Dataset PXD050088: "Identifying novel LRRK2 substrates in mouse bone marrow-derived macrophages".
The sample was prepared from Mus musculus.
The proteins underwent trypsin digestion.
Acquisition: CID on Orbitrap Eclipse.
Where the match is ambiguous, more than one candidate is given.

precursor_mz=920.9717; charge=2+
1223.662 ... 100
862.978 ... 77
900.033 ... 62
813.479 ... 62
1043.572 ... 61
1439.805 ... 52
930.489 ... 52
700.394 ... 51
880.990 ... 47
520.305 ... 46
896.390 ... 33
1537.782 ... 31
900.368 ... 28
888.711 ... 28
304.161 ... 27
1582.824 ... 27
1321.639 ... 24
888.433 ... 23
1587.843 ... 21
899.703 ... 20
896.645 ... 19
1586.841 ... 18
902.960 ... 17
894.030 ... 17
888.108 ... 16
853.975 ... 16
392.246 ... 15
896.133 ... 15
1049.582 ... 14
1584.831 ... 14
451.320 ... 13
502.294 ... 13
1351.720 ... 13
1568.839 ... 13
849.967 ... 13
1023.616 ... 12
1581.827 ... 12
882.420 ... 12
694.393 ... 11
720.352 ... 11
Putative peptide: (+304.21)-SQPT(+79.97)LPISTIDER 99%
Modifications: a TMTpro tag on the N-terminus and phosphorylation on T4
Chemical formula: C70[13C]7H131N18[15N]2O29P
Calculated mass: 1839.9304 Da
Intensity explained: 50%
Bonds covered: 6 of 12
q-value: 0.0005
Protein match: Lymphocyte-specific protein 1 (Lsp1, P19973)
Neutral mass: 1839.929 Da
What each peak is:
304.161,y2+ +ER
720.352,y6+
930.489,y8+ +PI
1043.572,y9+ +L
1321.639,y11+ +PT(+79.97)
392.246,b1+ +(+304.21)-S
520.305,b2+ +Q
1537.782,b11+
1223.662,y11-H3PO4+
1351.720,y12-H3PO4+
502.294,b2-H2O+
700.394,b4-H3PO4+
813.479,b5-H3PO4+
1023.616,b7-H3PO4+
1439.805,b11-H3PO4+
1568.839,b12-H3PO4+